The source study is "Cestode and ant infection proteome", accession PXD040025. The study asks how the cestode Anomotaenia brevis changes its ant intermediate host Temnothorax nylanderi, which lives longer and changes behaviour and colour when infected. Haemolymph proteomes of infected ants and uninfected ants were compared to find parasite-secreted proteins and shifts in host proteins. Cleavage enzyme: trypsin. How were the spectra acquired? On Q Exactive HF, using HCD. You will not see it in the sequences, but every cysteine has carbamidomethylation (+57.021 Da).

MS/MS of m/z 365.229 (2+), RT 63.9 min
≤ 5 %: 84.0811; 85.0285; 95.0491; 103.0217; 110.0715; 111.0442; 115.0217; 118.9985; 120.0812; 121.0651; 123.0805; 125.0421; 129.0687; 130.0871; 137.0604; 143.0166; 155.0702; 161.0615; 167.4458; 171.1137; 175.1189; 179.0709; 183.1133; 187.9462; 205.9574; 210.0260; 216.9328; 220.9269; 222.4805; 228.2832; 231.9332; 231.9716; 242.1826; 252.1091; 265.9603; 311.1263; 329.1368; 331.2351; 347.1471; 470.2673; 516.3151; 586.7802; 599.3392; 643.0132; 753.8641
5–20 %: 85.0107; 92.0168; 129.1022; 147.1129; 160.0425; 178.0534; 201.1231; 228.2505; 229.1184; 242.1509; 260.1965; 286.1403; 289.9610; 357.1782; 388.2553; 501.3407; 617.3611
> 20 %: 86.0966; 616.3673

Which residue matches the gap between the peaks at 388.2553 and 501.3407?
The gap amounts to 113.0854; the matching residue is leucine or isoleucine (L/I) at residue mass 113.0841.

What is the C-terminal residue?
K = lysine.

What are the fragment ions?
y1 +K 147.1129 | y2 +L 260.1965 | y3 +A 331.2351 | y4 +G 388.2553 | y5 +L 501.3407 | y6 +D 616.3673 | b2 +ID 229.1184 | y1-H2O 129.1022 | y1-NH3 130.0871 | y6-NH3 599.3392 | a2 201.1231 | int. LG 171.1137 | int. LGA 242.1509 | int. DLG 286.1403 | int. DLGA 357.1782 | immonium K-NH3 84.0811 | immonium L/I 86.0966

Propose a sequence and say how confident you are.
IDLGALK, very high

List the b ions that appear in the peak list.
b2.

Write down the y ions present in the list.
y1, y2, y3, y4, y5 and y6.

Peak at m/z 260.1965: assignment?
The peak at m/z 260.1965 comes from y2, that is, the last 2 residues (LK), charge 1+.

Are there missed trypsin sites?
Missed cleavages: none.